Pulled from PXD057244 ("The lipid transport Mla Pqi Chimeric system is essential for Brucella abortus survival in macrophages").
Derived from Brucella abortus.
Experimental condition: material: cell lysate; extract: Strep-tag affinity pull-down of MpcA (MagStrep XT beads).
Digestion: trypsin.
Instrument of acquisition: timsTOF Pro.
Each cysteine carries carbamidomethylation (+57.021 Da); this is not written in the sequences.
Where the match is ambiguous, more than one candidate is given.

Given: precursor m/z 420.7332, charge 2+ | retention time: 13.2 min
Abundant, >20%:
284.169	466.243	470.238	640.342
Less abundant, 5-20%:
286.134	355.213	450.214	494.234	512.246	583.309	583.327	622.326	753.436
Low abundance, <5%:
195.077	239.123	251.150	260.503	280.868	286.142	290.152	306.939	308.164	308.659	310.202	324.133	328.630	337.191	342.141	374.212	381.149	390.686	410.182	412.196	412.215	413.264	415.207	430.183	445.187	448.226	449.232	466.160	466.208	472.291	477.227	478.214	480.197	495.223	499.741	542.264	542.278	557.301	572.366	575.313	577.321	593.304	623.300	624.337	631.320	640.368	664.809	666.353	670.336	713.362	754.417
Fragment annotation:
y2	284.17
y3	355.21
y4	470.24
y5	583.33
y6	640.34
y7	753.44
b6	557.30
y6-H2O	622.33
precursor-NH3++	412.22
internal-GLD	286.14
internal-DAH	324.13
Assignment: SLGLDAHK
Conf.: confident
Elemental formula: C36H61N11O12
Monoisotopic mass: 839.4501 Da
Intensity explained: 50%
Bond coverage: 6 of 7
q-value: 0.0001
Protein's organism: Brucella abortus
Residues the ladder does not order: H7-K8